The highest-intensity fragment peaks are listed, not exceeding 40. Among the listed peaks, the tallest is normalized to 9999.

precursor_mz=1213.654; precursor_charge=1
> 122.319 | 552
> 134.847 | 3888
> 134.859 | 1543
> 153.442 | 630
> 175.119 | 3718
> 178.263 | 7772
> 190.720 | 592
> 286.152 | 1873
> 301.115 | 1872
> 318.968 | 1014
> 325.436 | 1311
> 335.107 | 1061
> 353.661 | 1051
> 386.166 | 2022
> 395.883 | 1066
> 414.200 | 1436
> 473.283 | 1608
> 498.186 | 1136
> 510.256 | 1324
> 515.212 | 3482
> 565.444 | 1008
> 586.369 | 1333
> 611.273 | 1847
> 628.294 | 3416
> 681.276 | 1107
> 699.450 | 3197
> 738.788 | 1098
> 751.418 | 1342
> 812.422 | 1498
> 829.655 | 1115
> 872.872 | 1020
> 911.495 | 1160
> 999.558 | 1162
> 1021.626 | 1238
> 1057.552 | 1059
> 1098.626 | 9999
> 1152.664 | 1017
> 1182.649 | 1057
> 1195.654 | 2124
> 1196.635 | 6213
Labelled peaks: y10 = 1098.626; precursor-NH3 = 1196.635; y1 = 175.119; b5 = 515.212; b6 = 628.294; y6 = 699.450; precursor-H2O = 1195.654; b4 = 386.166; int. NGE = 301.115; b6-NH3 = 611.273; y4 = 473.283; b8 = 812.422; int. NGEL = 414.200; y5 = 586.369; y9 = 999.558; b5-NH3 = 498.186
Best candidate: DVNGELIAVQR
Probability: 99%
Cleavages seen: 8 of 10; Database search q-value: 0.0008; Precursor neutral mass: 1212.647 Da; Residues the ladder does not order: N3-G4, V9-Q10

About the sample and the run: Species of origin: Homo sapiens. The study profiles HLA class I and class II (HLA-DR) ligandomes of primary acute myeloid leukemia tumor samples and two AML cell lines to look for endogenous neoantigens from recurrent shared mutations such as NPM1. Thirteen patient PBMC samples were each measured three times with complementary acquisition methods on an Orbitrap Elite, and the cell lines were measured on a Fusion Lumos. Experimental condition: clinical group: acute myeloid leukemia; extract: HLA-bound peptides (immunoprecipitation). No protease digestion was performed before the peptides were measured. The peptide ions were fragmented by HCD.